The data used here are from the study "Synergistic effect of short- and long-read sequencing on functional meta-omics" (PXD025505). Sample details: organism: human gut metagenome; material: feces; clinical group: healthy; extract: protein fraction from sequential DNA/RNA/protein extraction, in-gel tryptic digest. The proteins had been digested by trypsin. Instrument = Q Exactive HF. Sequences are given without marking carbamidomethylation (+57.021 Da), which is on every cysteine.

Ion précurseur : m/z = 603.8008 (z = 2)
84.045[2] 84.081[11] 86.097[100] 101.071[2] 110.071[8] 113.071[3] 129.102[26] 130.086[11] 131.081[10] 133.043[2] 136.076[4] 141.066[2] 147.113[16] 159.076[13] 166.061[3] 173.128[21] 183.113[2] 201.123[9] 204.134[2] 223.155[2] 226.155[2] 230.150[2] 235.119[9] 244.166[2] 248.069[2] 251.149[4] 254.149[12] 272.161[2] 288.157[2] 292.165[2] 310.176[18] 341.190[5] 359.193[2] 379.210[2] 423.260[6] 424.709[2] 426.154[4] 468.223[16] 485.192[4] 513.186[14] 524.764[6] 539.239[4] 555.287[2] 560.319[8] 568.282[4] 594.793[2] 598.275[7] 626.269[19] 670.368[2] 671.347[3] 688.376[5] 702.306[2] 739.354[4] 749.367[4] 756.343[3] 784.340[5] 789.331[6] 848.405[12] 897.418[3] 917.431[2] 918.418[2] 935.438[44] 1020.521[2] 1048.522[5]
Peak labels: 147.113 (y_1); 310.176 (y_2); 423.260 (y_3); 560.319 (y_4); 688.376 (y_5); 848.405 (y_6); 424.709 (y_6++); 935.438 (y_7); 468.223 (y_7++); 1048.522 (y_8); 524.764 (y_8++); 568.282 (y_9++); 159.076 (b_2); 272.161 (b_3); 359.193 (b_4); 784.340 (b_7); 897.418 (b_8); 129.102 (y_1-H2O); 130.086 (y_1-NH3); 292.165 (y_2-H2O); 671.347 (y_5-NH3); 917.431 (y_7-H2O); 918.418 (y_7-NH3); 141.066 (b_2-H2O); 254.149 (b_3-H2O); 131.081 (a_2); 244.166 (a_3); 756.343 (a_7); 594.793 (p-H2O++); 173.128 (int SI-CO); 183.113 (int SI-H2O); 201.123 (int SI); 223.155 (int HI-CO); 248.069 (int SC); 251.149 (int HI); 288.157 (int SIS); 379.210 (int QHI); 426.154 (int CQH); 513.186 (int SCQH); 539.239 (int CQHI); 84.045 (Imm-Q-NH3); 84.081 (Imm-K-NH3); 86.097 (Imm-L/I); 101.071 (Imm-Q); 110.071 (Imm-H); 133.043 (Imm-C(cam)); 136.076 (Imm-Y)
Leading candidate: ASISCQHIYK
Confidence: very strong, 99%
Mods: only the fixed ones
Molecular formula: C52H83N15O16S
Calculated mass: 1205.5863 Da
Explained intensity: 85%
Bond coverage: 9 of 9
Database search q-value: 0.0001
Observed mass: 1205.587 Da
Residues whose order the peaks leave open: none
Further peaks fit a co-eluting peptide: TKPHVNIGTIGHVDHGK [z=3] - 204.134 (y_2); 230.150 (b_2); 341.190 (y_3); 555.287 (y_5); 749.367 (y_7); 1020.521 (y_10)